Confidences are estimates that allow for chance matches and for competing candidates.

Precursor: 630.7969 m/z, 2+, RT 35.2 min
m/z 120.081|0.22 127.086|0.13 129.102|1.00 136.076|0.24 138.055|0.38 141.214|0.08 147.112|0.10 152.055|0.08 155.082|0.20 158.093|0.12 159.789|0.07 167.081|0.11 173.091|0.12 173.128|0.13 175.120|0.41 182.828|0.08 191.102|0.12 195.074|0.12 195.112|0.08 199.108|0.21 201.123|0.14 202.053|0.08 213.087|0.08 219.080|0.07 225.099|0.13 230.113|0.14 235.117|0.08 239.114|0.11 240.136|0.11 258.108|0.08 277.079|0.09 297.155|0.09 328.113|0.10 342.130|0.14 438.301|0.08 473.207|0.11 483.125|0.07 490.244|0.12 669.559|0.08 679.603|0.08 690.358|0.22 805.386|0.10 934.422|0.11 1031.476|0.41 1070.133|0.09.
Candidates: {"TQPEDLSPSMR": "99%"}
PTMs: none
Formula: C51H85N15O20S
Mass error: -1.9 ppm
Bonds covered: 6 of 10
Precursor neutral mass: 1259.579 Da
Order taken from the database: T1-Q2, L6-S7, P8-M10
Assigned peaks: 158.09 is y1-17, 175.12 is y1, 213.09 is b2-17, 230.11 is b2, 342.13 is PED internal, 490.24 is y4, 690.36 is y6, 805.39 is y7, 934.42 is y8, 1031.48 is y9

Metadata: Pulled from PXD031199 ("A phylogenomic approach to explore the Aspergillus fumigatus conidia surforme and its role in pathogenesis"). Experimental condition: material: conidial surface peptides (trypsin shaving); medium: potato dextrose agar. Digestion enzyme: trypsin. Recorded on Q Exactive HF.